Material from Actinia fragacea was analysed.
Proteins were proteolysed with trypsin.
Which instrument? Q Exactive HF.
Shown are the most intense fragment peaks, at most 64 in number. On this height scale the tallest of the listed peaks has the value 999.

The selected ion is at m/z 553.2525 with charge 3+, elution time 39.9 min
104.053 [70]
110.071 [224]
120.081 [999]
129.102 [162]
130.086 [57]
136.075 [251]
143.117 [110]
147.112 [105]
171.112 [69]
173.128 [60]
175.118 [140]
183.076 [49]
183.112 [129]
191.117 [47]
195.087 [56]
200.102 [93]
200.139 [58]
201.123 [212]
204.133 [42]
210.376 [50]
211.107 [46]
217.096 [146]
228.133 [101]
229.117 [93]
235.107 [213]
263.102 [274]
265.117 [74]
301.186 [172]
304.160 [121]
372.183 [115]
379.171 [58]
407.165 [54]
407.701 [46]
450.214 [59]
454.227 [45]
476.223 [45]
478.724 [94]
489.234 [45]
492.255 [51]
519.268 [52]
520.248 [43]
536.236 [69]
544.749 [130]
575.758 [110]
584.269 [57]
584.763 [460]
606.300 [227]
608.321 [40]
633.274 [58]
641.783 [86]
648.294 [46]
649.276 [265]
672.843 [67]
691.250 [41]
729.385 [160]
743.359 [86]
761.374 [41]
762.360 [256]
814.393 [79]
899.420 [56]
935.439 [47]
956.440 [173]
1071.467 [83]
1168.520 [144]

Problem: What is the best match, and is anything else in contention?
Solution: FDLNPDGHLSEEQ[+0.9840]R [99%]

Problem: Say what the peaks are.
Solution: imm F (120.081); y10^2 (584.763); b2 (263.102); y5 (649.276); y6 (762.360); imm H (110.071); a2 (235.107); int. LS (201.123); y8 (956.440); y10 (1168.520); y1 (175.118); int. LS-H2O (183.112); y2 (304.160); y10-H2O^2 (575.758); int. LN (228.133); y8^2 (478.724); int. DL (229.117); y11^2 (641.783); y9 (1071.467); y9^2 (536.236); int. LS-CO (173.128); y7^2 (450.214); int. LN-CO (200.139); y11-NH3^2 (633.274); int. GH (195.087); y7 (899.420); int. PDGH (407.165); int. PDGHL (520.248)

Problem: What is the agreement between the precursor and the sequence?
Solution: The m/z calculates to 553.2533, so the error is -1.4 ppm.

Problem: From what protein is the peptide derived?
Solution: Failed axon connections homolog (LOC116292858, A0A6P8HM51, Actinia tenebrosa), residues 137 to 150.

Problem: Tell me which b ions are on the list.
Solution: b2.

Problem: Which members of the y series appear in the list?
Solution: y1, y2, y5, y6, y7, y8, y9, y10 and y11.